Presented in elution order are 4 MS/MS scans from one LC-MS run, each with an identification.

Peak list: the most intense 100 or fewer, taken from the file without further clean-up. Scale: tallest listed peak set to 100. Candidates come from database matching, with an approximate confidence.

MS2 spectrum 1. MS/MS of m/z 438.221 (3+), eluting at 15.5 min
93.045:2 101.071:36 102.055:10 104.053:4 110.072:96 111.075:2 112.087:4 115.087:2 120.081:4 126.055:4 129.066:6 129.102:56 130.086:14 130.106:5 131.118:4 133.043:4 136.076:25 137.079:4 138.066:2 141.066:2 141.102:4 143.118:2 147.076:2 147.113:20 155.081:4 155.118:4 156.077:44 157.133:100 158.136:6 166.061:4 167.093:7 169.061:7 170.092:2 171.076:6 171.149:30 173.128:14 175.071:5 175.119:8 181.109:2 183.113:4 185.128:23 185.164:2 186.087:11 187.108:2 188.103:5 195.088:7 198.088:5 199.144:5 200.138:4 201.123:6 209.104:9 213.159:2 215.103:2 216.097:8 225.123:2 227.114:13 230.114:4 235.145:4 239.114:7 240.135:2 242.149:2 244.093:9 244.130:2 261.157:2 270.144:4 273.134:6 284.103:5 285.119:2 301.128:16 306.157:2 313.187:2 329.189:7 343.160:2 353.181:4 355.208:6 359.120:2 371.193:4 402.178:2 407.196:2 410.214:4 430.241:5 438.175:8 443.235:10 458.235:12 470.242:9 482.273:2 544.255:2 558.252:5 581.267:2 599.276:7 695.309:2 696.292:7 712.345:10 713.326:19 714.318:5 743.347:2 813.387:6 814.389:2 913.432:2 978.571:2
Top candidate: ALQSSINEDKAH, confident, 99%
Measured neutral mass: 1311.641 Da
Peaks accounted for: 156.077 y1, 227.114 y2, 355.208 y3, 470.242 y4, 599.276 y5, 713.326 y6, 913.432 y8, 185.128 b2, 313.187 b3, 138.066 y1-H2O, 209.104 y2-H2O, 581.267 y5-H2O, 695.309 y6-H2O, 696.292 y6-NH3, 157.133 a2, 359.120 NED internal, 101.071 immonium Q, 102.055 immonium E, 110.072 immonium H, 111.075 immonium H 13C, 158.136 a2 13C

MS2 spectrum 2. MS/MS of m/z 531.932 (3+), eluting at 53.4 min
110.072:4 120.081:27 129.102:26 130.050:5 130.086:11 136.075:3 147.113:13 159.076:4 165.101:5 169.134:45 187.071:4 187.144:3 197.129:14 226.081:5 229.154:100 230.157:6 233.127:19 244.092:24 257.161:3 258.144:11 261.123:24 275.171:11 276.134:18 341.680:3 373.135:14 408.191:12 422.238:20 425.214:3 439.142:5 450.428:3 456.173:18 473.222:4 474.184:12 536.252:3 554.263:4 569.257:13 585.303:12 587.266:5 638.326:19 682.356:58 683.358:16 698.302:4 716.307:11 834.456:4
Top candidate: NEETLEPVPYFQK, confident, 98%
Measured neutral mass: 1592.774 Da
Peaks accounted for: 147.113 y1, 275.171 y2, 422.238 y3, 585.303 y4, 682.356 y5, 341.680 y5++, 244.092 b2, 373.135 b3, 474.184 b4, 587.266 b5, 716.307 b6, 129.102 y1-H2O, 130.086 y1-NH3, 257.161 y2-H2O, 258.144 y2-NH3, 226.081 b2-H2O, 456.173 b4-H2O, 569.257 b5-H2O, 698.302 b6-H2O, 169.134 PV-CO internal, 197.129 PV internal, 233.127 PY-CO internal, 261.123 PY internal, 276.134 FQ internal, 408.191 PYF internal, 473.222 EETL internal, 536.252 PYFQ internal, 120.081 immonium F, 136.075 immonium Y, 683.358 y5 13C

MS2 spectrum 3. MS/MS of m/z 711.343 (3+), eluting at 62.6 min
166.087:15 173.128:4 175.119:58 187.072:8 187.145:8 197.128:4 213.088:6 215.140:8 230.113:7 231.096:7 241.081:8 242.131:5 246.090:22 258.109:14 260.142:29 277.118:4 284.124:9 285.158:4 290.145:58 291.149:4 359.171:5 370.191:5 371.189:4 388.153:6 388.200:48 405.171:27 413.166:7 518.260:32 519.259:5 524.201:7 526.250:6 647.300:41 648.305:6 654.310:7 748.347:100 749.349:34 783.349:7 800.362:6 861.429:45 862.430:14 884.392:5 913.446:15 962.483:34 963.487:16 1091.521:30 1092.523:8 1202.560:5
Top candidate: MKQPGEELQETLTELDDR, confident, 99%
Measured neutral mass: 2131.007 Da
Peaks accounted for: 175.119 y1, 290.145 y2, 405.171 y3, 518.260 y4, 647.300 y5, 748.347 y6, 861.429 y7, 962.483 y8, 1091.521 y9, 260.142 b2, 388.200 b3, 800.362 b7, 913.446 b8, 1202.560 y10-NH3, 242.131 b2-H2O, 370.191 b3-H2O, 187.072 GE internal, 187.145 TL-CO internal, 197.128 TL-H2O internal, 213.088 ET-H2O internal, 215.140 TL internal, 230.113 QE-CO internal, 231.096 ET internal, 258.109 QE internal, 284.124 PGE internal, 371.189 ELQ internal, 413.166 PGEE internal, 526.250 PGEEL internal, 654.310 PGEELQ internal, 291.149 y2 13C, 519.259 y4 13C, 648.305 y5 13C, 749.349 y6 13C, 862.430 y7 13C, 963.487 y8 13C, 1092.523 y9 13C

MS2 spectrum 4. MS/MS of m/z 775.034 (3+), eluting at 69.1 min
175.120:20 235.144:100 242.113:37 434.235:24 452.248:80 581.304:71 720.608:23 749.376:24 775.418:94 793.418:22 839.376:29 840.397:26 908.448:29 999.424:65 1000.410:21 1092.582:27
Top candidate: YVPGSPLPAEAELC[Carbamidomethyl]EEFATSR, probable, 90%
Measured neutral mass: 2322.080 Da
Peaks accounted for: 175.120 y1, 434.235 y4, 581.304 y5, 839.376 y7, 999.424 y8, 793.418 b8-H2O, 235.144 a2, 242.113 PGS internal, 452.248 PGSPL internal

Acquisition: Source species: Escherichia coli. Experimental condition: run type: fraction series; material: cells; pool: peptides of all growth temperatures (37°C and 42°C); extract: high pH reversed-phase peptide fraction. The protease used was trypsin. Spectra from Q Exactive.